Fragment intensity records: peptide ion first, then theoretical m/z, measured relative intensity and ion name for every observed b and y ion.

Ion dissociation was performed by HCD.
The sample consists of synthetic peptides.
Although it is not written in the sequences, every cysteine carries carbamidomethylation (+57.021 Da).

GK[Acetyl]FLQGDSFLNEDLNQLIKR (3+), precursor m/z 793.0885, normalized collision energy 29
175.119 : 12 = y1+
228.134 : 100 = b2+
303.214 : 11 = y2+
375.203 : 65 = b3+
416.298 : 9 = y3+
442.787 : 1 = y7++
488.287 : 9 = b4+
500.301 : 1 = y8++
529.382 : 5 = y4+
564.822 : 1 = y9++
616.345 : 2 = b5+
621.844 : 6 = y10++
657.441 : 4 = y5+
678.386 : 7 = y11++
751.920 : 5 = y12++
771.484 : 8 = y6+
795.436 : 16 = y13++
852.949 : 7 = y14++
881.460 : 60 = y15++
884.568 : 11 = y7+
945.489 : 37 = y16++
999.595 : 11 = y8+
1002.031 : 39 = y17++
1075.566 : 41 = y18++
1128.637 : 9 = y9+
1242.680 : 17 = y10+
1355.764 : 8 = y11+
1502.833 : 2 = y12+
1589.865 : 2 = y13+
1761.913 : 2 = y15+

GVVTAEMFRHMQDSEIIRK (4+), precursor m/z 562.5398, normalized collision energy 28
157.097 : 15 = b2+
256.166 : 3 = b3+
265.195 : 1 = y4++
357.213 : 1 = b4+
373.232 : 1 = y6++
416.298 : 3 = y3+
529.382 : 3 = y4+
560.295 : 5 = y9++
564.289 : 2 = y13+++
607.303 : 8 = y14+++
630.982 : 33 = y15+++
648.982 : 1 = b17+++
664.664 : 93 = y16+++
697.687 : 100 = y17+++
706.875 : 3 = y11++
745.457 : 4 = y6+
780.409 : 7 = y12++
845.929 : 9 = y13++
860.484 : 3 = y7+
910.451 : 13 = y14++
945.969 : 18 = y15++
988.542 : 2 = y8+
996.493 : 7 = y16++

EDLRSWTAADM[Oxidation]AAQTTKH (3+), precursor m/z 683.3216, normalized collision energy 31
156.077 : 100 = y1+
245.077 : 5 = b2+
284.172 : 10 = y2+
307.666 : 5 = y5++
343.185 : 17 = y6++
378.704 : 12 = y7++
385.219 : 10 = y3+
444.714 : 7 = b7++
452.221 : 29 = y8++
480.233 : 10 = b8++
486.267 : 33 = y4+
509.735 : 26 = y9++
514.262 : 7 = b4+
515.751 : 7 = b9++
545.253 : 19 = y10++
573.265 : 33 = b10++
580.772 : 7 = y11++
601.294 : 5 = b5+
614.326 : 31 = y5+
631.296 : 5 = y12++
646.782 : 24 = b11++
682.301 : 10 = b12++
685.363 : 60 = y6+
717.820 : 5 = b13++
756.400 : 43 = y7+
787.373 : 19 = b6+
888.421 : 26 = b7+
902.444 : 5 = y16++
903.435 : 14 = y8+
959.458 : 36 = b8+
1018.462 : 19 = y9+
1030.495 : 24 = b9+
1089.499 : 10 = y10+
1145.522 : 36 = b10+
1292.558 : 5 = b11+
1363.595 : 5 = b12+
1434.632 : 5 = b13+

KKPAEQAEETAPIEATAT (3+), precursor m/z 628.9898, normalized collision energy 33
120.066 : 53 = y1+
129.102 : 29 = b2++
191.103 : 33 = y2+
257.197 : 13 = b2+
341.698 : 4 = b6++
377.216 : 4 = b7++
425.287 : 3 = b4+
441.738 : 14 = b8++
506.259 : 16 = b9++
554.330 : 6 = b5+
556.783 : 19 = b10++
592.301 : 100 = b11++
640.828 : 55 = b12++
682.388 : 8 = b6+
697.370 : 63 = b13++
702.367 : 3 = y7+
761.891 : 59 = b14++
797.410 : 20 = b15++
847.933 : 5 = b16++
882.468 : 12 = b8+
883.452 : 5 = b17++
1011.511 : 7 = b9+
1112.558 : 5 = b10+
1183.595 : 37 = b11+

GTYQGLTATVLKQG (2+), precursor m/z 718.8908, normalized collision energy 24
159.076 : 7 = b2+
204.098 : 63 = y2+
322.140 : 8 = b3+
332.193 : 100 = y3+
445.277 : 58 = y4+
450.198 : 24 = b4+
507.220 : 10 = b5+
544.345 : 24 = y5+
558.325 : 19 = y11++
617.346 : 4 = b12++
620.304 : 23 = b6+
639.856 : 43 = y12++
645.393 : 41 = y6+
681.375 : 24 = b13++
690.380 : 3 = y13++
716.430 : 41 = y7+
721.352 : 12 = b7+
792.389 : 12 = b8+
817.478 : 78 = y8+
893.436 : 11 = b9+
930.562 : 21 = y9+
987.583 : 97 = y10+
992.505 : 15 = b10+
1105.589 : 23 = b11+
1115.642 : 19 = y11+
1233.684 : 13 = b12+
1278.705 : 5 = y12+

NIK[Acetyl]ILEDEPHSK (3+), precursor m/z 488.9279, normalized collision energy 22
147.113 : 1 = y1+
228.134 : 15 = b2+
234.145 : 3 = y2+
234.632 : 5 = y4++
299.153 : 3 = y5++
312.708 : 2 = b5++
356.667 : 6 = y6++
371.204 : 1 = y3+
377.229 : 2 = b6++
398.240 : 13 = b3+
421.188 : 3 = y7++
468.257 : 17 = y4+
477.730 : 11 = y8++
511.324 : 13 = b4+
534.272 : 19 = y9++
597.299 : 4 = y5+
616.320 : 1 = b10++
619.325 : 100 = y10++
624.408 : 6 = b5+
675.867 : 8 = y11++
712.326 : 13 = y6+
753.451 : 2 = b6+
841.369 : 12 = y7+
868.477 : 3 = b7+
954.453 : 11 = y8+
1067.537 : 1 = y9+